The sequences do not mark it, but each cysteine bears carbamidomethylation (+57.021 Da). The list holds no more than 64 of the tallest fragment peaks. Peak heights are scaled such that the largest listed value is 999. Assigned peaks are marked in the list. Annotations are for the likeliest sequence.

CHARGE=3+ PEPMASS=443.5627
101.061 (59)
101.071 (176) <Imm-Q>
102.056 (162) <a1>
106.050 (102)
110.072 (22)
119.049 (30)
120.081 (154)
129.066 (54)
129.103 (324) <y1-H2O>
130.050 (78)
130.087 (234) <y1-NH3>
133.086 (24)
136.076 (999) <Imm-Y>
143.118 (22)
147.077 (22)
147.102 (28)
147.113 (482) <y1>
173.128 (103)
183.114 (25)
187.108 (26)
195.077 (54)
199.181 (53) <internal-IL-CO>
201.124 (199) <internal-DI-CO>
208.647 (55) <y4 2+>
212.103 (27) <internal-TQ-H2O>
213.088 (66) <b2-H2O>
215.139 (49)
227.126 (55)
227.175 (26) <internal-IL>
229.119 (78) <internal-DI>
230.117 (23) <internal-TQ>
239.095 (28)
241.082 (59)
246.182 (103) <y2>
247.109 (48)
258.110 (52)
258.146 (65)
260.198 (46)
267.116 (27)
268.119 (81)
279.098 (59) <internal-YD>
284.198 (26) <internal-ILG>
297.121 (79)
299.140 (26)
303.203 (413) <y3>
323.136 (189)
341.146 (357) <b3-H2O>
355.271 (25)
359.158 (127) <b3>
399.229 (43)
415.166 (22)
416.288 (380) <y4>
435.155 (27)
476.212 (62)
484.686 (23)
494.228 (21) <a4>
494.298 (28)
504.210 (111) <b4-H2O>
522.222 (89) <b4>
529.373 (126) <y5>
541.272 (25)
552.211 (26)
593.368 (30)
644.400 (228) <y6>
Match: ETQYYDILGVK
Confidence: confident
Modifications: none; Molecular formula: C61H93N13O20; Calculated monoisotopic mass: 1327.6660 Da; Error: +0.2 ppm; Share of listed intensity explained: 72%; Protein match: DnaJ homolog subfamily A member 4 (DNAJA4, Q8WW22); Protein positions: 4-14; Residues the ladder does not order: E1-Q3

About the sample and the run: Material from Homo sapiens was analysed. Conditions of this sample: material: colorectal tissue, microdissected cells (FFPE); clinical group: adenoma. Digestion of the proteins employed trypsin. Fragmentation by HCD.